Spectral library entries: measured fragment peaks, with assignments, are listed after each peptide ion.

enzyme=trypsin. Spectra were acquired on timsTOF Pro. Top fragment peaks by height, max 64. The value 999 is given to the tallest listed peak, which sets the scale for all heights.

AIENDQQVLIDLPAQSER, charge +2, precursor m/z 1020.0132
459.179 (47)
527.206 (29)
534.184 (25)
541.179 (34)
543.234 (53) = b5
545.166 (31)
553.220 (35)
590.301 (51) = y5
600.261 (47)
621.300 (27)
638.323 (24)
643.312 (51)
670.260 (46)
671.302 (111) = b6
687.335 (389) = y6
690.344 (47)
715.293 (53)
746.362 (31)
757.291 (24)
782.328 (34) = b7-NH3
783.424 (33)
786.345 (32)
791.368 (33)
799.359 (97) = b7
800.420 (42) = y7
802.337 (50)
803.448 (25)
813.441 (32)
819.349 (30)
819.503 (31)
858.309 (60)
866.361 (36)
868.464 (58)
875.324 (72)
881.423 (82)
884.398 (50)
898.424 (240) = b8
907.366 (38)
911.467 (32)
915.441 (464) = y8
922.451 (28)
940.471 (65)
959.289 (47)
967.501 (37)
994.475 (69) = b9-NH3
997.967 (52)
1010.982 (41)
1011.512 (227) = b9
1022.477 (41)
1028.536 (221) = y9
1107.588 (31) = b10-NH3
1123.595 (35) = y10-H2O
1124.586 (156) = b10
1125.979 (34)
1130.435 (36)
1141.612 (275) = y10
1240.701 (35) = y11
1336.665 (40)
1352.699 (105) = b12
1354.739 (40)
1450.765 (24)
1472.793 (42)
1496.829 (64) = y13
2039.002 (999)
P(correct): 0.99

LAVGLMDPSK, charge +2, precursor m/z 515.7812
197.127 (62)
216.104 (58)
226.121 (57)
283.091 (64)
304.132 (69)
315.155 (55)
327.722 (96)
331.197 (225) = y3
342.711 (56)
344.720 (69)
363.781 (65)
387.721 (122)
389.732 (132)
405.717 (115)
411.753 (258)
417.242 (76)
423.220 (61)
426.305 (75)
426.651 (66)
433.712 (523)
434.709 (68)
453.792 (89)
464.263 (95)
490.224 (70)
506.226 (69)
508.273 (91)
529.329 (76)
542.249 (96)
572.429 (71)
574.352 (61)
577.268 (266) = y5
651.309 (63)
658.782 (90)
665.331 (69)
670.339 (230)
673.311 (55) = y6-NH3
690.345 (123) = y6
692.345 (157)
698.355 (135)
703.207 (62)
719.331 (68)
747.365 (796) = y7
751.360 (121)
757.387 (66)
769.334 (58)
771.448 (64)
772.334 (74)
817.412 (175)
822.392 (55)
823.342 (56)
825.447 (78)
830.428 (74)
845.416 (82)
846.429 (999) = y8
849.101 (76)
849.439 (57)
859.395 (166)
869.465 (62)
883.431 (63)
892.457 (75)
899.444 (85) = y9-H2O
917.468 (401) = y9
945.509 (67)
1069.468 (106)
P(correct): 0.99